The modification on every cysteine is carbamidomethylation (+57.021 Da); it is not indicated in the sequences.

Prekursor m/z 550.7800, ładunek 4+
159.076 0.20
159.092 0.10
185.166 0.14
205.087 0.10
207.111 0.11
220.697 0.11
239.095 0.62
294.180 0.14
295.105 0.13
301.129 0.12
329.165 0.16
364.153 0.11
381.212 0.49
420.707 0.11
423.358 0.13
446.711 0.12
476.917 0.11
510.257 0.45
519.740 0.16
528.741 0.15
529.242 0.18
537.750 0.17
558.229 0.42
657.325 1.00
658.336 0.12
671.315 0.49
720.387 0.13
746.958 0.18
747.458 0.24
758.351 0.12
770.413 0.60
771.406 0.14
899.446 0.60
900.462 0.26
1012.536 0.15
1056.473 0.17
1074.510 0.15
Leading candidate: YHEQLSTQSLIELFESFK as its M+1 isotope
Match confidence: 0.90
Molecular formula: C101H151N23O32
Monoisotopic mass: 2198.0895 Da
Protein match: Clathrin heavy chain 1 (CLTC, Q00610)
Residues: 689-706
Precursor neutral mass: 2199.091 Da (M+1 peak)
Residues the ladder does not order: Y1-H2, E3-Q4, T7-S9, F17-K18
Peak identities:
* 657.33 = y5
* 899.45 = y7
* 770.41 = y6
* 671.32 = b5
* 381.21 = y3
* 510.26 = y4
* 558.23 = b4
* 529.24 = b9-NH3++
* 537.75 = b9++
* 1056.47 = b9-H2O
* 329.17 = y5++
* 1012.54 = y8
* 528.74 = b9-H2O++
* 294.18 = y2
* 301.13 = b2
* 758.35 = b6
* 364.15 = int FES

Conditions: The material is from Homo sapiens. Experimental condition: material: cultured cells; medium: RPMI 1640 with 10% fetal calf serum. Cleaved with trypsin. The experiment used HCD for fragmentation.